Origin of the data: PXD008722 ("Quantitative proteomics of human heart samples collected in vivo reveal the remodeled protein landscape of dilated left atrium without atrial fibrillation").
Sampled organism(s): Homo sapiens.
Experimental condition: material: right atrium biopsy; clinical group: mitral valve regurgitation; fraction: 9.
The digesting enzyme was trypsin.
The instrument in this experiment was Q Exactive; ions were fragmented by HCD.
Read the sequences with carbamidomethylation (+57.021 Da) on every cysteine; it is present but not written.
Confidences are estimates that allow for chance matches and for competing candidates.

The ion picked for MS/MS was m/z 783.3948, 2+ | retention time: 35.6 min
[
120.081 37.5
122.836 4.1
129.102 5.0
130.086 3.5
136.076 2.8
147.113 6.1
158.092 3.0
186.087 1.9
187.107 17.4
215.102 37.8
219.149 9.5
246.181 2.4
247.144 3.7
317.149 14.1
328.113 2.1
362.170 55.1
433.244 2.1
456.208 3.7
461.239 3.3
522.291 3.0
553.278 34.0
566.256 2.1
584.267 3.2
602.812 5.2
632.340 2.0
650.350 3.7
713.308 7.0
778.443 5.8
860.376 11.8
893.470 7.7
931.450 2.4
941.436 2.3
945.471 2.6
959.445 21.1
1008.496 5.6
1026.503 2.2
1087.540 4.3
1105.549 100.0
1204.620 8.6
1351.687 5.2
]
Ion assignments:
120.081  immonium F
129.102  y1-H2O
130.086  y1-NH3
147.113  y1
187.107  a2
215.102  b2
219.149  int. VF-CO
246.181  y2
247.144  int. VF
328.113  int. PDD
362.170  b3
433.244  a4
456.208  int. PDDK
461.239  b4
522.291  y4
553.278  y9^2
584.267  int. PDDKQ
602.812  y10^2
632.340  y5-H2O
650.350  y5
713.308  int. PDDKQE
778.443  y6
893.470  y7
1008.496  y8
1087.540  y9-H2O
1105.549  y9
1204.620  y10
1351.687  y11
ID: DVFVPDDKQEFVK
Est. probability: 99%
Theoretical neutral mass: 1564.7773 Da
Mass error: -1.5 ppm
Matched intensity: 85%
Source protein: Myosin-7 (MYH7, P12883)
Location: 36-48
Neutral mass: 1564.775 Da
Residues the ladder does not order: D1-V2, E10-F11